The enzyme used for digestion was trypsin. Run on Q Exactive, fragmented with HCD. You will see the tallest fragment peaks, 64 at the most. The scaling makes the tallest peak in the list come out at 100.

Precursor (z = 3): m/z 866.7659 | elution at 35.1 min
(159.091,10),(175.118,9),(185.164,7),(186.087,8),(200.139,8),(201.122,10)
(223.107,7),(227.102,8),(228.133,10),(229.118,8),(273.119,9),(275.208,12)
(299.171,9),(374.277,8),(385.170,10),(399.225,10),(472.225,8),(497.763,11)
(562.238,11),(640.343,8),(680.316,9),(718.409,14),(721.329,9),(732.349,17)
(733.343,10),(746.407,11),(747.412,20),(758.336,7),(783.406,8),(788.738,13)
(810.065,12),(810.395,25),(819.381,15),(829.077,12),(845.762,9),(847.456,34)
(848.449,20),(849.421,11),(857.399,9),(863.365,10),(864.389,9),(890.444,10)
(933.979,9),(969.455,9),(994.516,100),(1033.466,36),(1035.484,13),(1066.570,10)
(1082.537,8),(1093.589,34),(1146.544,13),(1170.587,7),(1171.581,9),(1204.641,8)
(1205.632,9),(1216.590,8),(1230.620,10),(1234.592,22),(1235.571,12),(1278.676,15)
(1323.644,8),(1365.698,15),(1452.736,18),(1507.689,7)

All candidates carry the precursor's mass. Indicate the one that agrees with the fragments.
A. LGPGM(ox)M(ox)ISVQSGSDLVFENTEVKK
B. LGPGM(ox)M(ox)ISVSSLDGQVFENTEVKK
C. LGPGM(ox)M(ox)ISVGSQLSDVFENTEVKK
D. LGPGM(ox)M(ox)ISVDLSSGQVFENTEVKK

LGPGM(ox)M(ox)ISVDLSSGQVFENTEVKK, candidate D. The b and y ions that match come to 12 for A, 13 for B, 12 for C and 18 for D.

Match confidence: almost certain
Peak labels: 186.09 internal GQ | 200.14 internal QV-CO | 201.12 internal IS | 228.13 internal QV | 229.12 internal DL | 273.12 internal SGQ | 275.21 y2 | 374.28 y3 | 472.23 b5 | 497.76 y8^2+ | 562.24 internal PGM(ox)M(ox)I | 718.41 y6 | 732.35 b7 | 783.41 y14^2+ | 810.07 y22^3+ | 810.40 y22^3+ 13C | 819.38 b8 | 847.46 y7 | 890.44 y16^2+ | 933.98 y17^2+ | 994.52 y8 | 1033.47 b10 | 1093.59 y9 | 1146.54 b11 | 1204.64 y10-NH3 | 1234.59 y23-NH3^2+ | 1278.68 y11 | 1365.70 y12 | 1452.74 y13